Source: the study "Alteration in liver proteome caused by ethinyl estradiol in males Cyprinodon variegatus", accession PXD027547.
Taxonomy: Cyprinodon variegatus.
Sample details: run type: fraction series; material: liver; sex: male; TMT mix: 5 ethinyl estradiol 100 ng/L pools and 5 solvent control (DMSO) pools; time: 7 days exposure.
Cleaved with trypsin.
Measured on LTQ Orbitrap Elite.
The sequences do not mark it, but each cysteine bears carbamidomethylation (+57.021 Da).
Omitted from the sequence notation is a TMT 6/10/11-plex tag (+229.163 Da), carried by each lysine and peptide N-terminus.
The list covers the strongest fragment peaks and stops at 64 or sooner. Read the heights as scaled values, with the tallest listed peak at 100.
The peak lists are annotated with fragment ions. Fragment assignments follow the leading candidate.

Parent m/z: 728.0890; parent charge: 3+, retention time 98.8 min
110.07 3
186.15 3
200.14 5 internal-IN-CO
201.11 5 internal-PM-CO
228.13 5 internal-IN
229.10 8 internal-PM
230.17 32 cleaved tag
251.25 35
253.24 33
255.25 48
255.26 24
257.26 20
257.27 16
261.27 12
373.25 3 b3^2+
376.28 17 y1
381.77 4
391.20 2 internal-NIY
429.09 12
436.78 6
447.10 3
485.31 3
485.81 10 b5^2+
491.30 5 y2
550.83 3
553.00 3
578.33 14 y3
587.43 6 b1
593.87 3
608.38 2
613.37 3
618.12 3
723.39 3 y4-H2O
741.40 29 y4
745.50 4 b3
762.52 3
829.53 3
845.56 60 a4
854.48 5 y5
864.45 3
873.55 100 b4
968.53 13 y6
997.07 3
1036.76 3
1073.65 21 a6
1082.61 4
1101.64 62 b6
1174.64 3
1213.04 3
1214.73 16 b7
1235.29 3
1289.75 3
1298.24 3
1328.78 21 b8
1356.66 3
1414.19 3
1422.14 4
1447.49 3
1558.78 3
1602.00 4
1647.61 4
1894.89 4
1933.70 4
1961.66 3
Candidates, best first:
  KTGQPMINIYSDK (confident)
Modified residues: only the fixed ones
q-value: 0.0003
Species: Cyprinodon variegatus
Observed mass: 2181.245 Da
Residues whose order the peaks leave open: T2-G3